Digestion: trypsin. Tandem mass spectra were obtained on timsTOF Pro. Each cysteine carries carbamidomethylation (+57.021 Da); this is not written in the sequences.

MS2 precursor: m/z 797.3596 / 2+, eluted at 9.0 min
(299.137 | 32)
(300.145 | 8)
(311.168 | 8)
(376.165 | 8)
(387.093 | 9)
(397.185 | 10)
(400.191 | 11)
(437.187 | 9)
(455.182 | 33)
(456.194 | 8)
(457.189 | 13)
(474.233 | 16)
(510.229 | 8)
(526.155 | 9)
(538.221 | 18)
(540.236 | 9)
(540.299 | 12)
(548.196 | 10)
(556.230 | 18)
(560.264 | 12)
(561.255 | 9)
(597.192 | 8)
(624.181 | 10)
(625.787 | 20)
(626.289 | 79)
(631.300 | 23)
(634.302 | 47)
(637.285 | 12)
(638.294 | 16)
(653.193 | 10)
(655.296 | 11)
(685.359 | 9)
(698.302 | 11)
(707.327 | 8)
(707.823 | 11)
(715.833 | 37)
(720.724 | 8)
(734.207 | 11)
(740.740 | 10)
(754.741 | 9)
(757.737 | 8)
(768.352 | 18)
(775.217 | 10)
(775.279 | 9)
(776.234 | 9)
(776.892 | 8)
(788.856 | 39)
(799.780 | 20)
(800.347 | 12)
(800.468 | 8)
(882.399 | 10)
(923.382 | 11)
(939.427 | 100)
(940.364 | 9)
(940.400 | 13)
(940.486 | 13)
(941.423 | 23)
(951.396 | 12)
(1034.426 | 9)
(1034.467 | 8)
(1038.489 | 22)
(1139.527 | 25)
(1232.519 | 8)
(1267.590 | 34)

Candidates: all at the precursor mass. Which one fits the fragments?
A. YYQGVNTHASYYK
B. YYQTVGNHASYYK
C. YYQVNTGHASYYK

The answer is B.

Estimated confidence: very strong, 99%
Peaks accounted for: a2 = 299.137 | y6-NH3²⁺ = 376.165 | b3-H2O = 437.187 | b3 = 455.182 | b4-H2O = 538.221 | b4 = 556.230 | y4 = 560.264 | b10²⁺ = 561.255 | y11-NH3²⁺ = 625.787 | y5 = 631.300 | y11²⁺ = 634.302 | b5-H2O = 637.285 | b5-NH3 = 638.294 | b5 = 655.296 | y12-NH3²⁺ = 707.327 | y12-NH3²⁺ iso1 = 707.823 | y12²⁺ = 715.833 | y6 = 768.352 | precursor-NH3²⁺ = 788.856 | y7 = 882.399 | y8 = 939.427 | b9 = 1034.467 | y9 = 1038.489 | y10 = 1139.527 | y11 = 1267.590